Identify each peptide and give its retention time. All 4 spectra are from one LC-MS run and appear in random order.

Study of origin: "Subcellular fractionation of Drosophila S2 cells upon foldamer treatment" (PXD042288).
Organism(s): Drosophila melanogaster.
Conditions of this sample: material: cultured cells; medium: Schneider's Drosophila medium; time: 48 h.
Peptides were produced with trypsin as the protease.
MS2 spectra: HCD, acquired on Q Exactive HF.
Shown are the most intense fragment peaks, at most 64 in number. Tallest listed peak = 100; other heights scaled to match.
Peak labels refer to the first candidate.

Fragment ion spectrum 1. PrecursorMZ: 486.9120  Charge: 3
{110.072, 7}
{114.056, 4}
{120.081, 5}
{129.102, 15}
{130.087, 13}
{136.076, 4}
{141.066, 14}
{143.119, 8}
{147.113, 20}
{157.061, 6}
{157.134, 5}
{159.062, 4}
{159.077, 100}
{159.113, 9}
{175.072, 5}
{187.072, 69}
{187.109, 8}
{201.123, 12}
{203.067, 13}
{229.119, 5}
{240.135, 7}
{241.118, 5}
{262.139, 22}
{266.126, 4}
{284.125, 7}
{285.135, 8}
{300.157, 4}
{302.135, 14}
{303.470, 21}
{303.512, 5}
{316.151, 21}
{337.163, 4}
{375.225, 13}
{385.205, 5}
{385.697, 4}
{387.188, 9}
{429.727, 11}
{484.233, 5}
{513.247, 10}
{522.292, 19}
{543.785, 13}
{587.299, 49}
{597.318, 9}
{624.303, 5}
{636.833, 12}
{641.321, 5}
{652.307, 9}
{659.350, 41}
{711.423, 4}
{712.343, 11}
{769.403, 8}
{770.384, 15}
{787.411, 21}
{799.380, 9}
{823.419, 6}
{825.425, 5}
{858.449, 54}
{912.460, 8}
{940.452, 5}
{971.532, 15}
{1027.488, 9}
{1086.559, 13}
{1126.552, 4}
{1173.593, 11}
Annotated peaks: 147.113 y1 | 262.139 y2 | 375.225 y3 | 522.292 y4 | 659.350 y5 | 787.411 y6 | 858.449 y7 | 429.727 y7^2 | 971.532 y8 | 1086.559 y9 | 543.785 y9^2 | 1173.593 y10 | 587.299 y10^2 | 636.833 y11^2 | 187.072 b2 | 129.102 y1-H2O | 130.087 y1-NH3 | 769.403 y6-H2O | 770.384 y6-NH3 | 385.205 y6-H2O^2 | 385.697 y6-NH3^2 | 159.077 a2 | 159.113 internal VS-CO | 175.072 internal SD-CO | 187.109 internal VS | 201.123 internal DL-CO | 203.067 internal SD | 229.119 internal DL | 266.126 internal QH | 284.125 internal VSD-H2O | 285.135 internal HF | 300.157 internal DLA | 302.135 internal VSD | 316.151 internal SDL | 337.163 internal AQH | 387.188 internal SDLA | 484.233 internal AQHF | 513.247 internal HFLD | 110.072 immonium H | 120.081 immonium F
Assignment: DAVSDLAQHFLDK
Probability correct: 0.99
Retention time: 58.6 min

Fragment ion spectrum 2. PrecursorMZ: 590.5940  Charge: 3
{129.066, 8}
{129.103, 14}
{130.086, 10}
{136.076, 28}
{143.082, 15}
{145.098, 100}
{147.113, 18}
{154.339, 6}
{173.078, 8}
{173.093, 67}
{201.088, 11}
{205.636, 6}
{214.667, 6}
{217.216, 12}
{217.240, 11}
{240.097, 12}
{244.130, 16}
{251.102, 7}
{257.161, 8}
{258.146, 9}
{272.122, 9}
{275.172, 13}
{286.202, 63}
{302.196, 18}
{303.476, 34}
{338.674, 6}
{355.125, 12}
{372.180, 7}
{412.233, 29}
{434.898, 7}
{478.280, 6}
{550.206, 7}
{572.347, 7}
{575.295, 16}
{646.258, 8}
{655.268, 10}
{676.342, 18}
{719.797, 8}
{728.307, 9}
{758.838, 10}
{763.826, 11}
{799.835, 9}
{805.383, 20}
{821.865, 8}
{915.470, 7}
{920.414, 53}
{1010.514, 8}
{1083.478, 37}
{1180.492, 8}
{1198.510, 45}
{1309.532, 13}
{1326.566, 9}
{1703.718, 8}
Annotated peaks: 147.113 y1 | 275.172 y2 | 412.233 y3 | 575.295 y4 | 676.342 y5 | 338.674 y5^2 | 805.383 y6 | 920.414 y7 | 1083.478 y8 | 1198.510 y9 | 1326.566 y10 | 728.307 y11^2 | 763.826 y12^2 | 173.093 b2 | 244.130 b3 | 129.103 y1-H2O | 130.086 y1-NH3 | 257.161 y2-H2O | 258.146 y2-NH3 | 1180.492 y9-H2O | 1309.532 y10-NH3 | 655.268 y10-NH3^2 | 719.797 y11-NH3^2 | 145.098 a2 | 143.082 internal AA | 201.088 internal AE | 136.076 immonium Y
Assignment: TAAAEQDYDETYHQK
Probability correct: 0.99
Retention time: 27.6 min

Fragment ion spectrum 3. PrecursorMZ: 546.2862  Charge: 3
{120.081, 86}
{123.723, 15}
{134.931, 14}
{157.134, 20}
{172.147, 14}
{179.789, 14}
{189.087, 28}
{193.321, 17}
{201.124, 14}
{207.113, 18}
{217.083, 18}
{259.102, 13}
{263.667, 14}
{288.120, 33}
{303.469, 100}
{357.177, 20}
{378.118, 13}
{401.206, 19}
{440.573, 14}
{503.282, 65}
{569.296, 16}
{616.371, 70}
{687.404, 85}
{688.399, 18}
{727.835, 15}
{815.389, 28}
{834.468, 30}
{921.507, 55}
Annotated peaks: 503.282 y4 | 616.371 y5 | 687.404 y6 | 834.468 y7 | 921.507 y8 | 217.083 b2 | 288.120 b3 | 401.206 b4 | 189.087 a2 | 357.177 internal IDQ | 120.081 immonium F
Assignment: SEALESVSFAIDQLK
Probability correct: 0.99
Retention time: 60.0 min

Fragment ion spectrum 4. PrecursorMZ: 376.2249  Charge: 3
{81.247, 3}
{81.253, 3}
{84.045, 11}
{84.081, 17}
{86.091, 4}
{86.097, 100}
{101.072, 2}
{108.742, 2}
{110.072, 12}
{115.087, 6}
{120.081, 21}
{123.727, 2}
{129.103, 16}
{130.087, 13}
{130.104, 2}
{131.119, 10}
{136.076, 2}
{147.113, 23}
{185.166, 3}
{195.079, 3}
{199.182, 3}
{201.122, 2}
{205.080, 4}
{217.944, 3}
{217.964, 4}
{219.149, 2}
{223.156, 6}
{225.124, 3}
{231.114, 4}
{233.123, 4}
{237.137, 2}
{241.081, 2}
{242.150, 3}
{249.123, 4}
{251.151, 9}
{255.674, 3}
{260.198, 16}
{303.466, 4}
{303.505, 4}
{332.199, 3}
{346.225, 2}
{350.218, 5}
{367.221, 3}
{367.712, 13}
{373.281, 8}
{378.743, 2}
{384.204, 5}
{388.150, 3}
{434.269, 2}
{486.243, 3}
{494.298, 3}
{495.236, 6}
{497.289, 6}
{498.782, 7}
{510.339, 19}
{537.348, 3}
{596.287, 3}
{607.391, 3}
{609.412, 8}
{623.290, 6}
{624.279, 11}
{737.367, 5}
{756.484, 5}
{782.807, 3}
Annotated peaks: 147.113 y1 | 260.198 y2 | 373.281 y3 | 510.339 y4 | 255.674 y4^2 | 609.412 y5 | 756.484 y6 | 378.743 y6^2 | 242.150 b2 | 129.103 y1-H2O | 130.087 y1-NH3 | 498.782 y8-NH3^2 | 225.124 b2-NH3 | 737.367 b6-NH3 | 223.156 internal HI-CO | 237.137 internal VH | 251.151 internal HI | 350.218 internal VHI | 384.204 internal FVH | 497.289 internal FVHI | 84.045 immonium E-H2O | 84.081 immonium K-NH3 | 86.097 immonium L/I | 101.072 immonium Q | 110.072 immonium H | 120.081 immonium F
Assignment: LQEFVHILK
Probability correct: 0.99
Retention time: 43.7 min